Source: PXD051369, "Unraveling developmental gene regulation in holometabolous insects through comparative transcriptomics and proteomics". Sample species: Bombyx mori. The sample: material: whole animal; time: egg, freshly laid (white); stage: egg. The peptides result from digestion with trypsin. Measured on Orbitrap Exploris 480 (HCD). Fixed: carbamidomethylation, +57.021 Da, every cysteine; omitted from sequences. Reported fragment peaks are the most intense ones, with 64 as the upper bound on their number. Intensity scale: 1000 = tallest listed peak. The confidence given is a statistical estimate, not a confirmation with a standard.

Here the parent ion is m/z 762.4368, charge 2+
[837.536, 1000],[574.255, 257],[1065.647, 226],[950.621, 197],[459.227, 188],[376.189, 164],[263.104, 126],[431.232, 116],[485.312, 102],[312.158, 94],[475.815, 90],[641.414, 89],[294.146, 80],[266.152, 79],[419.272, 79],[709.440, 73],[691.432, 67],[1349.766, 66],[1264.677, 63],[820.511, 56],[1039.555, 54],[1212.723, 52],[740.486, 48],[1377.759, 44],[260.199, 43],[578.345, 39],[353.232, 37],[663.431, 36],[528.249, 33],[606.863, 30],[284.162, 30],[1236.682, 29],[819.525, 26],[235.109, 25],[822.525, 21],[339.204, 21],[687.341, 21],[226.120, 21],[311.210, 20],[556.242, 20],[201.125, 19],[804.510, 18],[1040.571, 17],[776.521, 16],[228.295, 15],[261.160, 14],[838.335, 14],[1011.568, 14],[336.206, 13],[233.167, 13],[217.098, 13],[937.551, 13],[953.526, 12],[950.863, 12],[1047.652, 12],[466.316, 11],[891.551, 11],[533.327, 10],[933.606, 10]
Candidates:
1. (pyro)-QSLFDLPVRPGAIK (confident)
Molecular formula: C71H114N18O19; Theoretical neutral mass: 1522.8508 Da; Precursor error: +5.4 ppm; Matched intensity: 87%; Cleavages seen: 9 of 13; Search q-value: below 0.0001
Matched peaks: y_2 = 260.199 | y_5 = 485.312 | y_6 = 641.414 | y_7 = 740.486 | y_8 = 837.536 | y_8 2+ = 419.272 | y_9 = 950.621 | y_9 2+ = 475.815 | y_10 = 1065.647 | y_10 2+ = 533.327 | y_11 = 1212.723 | y_11 2+ = 606.863 | b_3 = 312.158 | b_4 = 459.227 | b_5 = 574.255 | b_6 = 687.341 | b_9 = 1039.555 | b_12 = 1264.677 | b_13 = 1377.759 | y_8-NH3 = 820.511 | b_3-H2O = 294.146 | b_5-H2O = 556.242 | a_3 = 284.162 | a_4 = 431.232 | a_9 = 1011.568 | a_12 = 1236.682 | a_13 = 1349.766 | int SL = 201.125 | int PGA = 226.120 | int LF-CO = 233.167 | int FD-CO = 235.109 | int LF = 261.160 | int FD = 263.104 | int PGAI = 339.204 | int PVR = 353.232 | int LFD = 376.189 | int LPVR = 466.316 | int PVRPGA = 578.345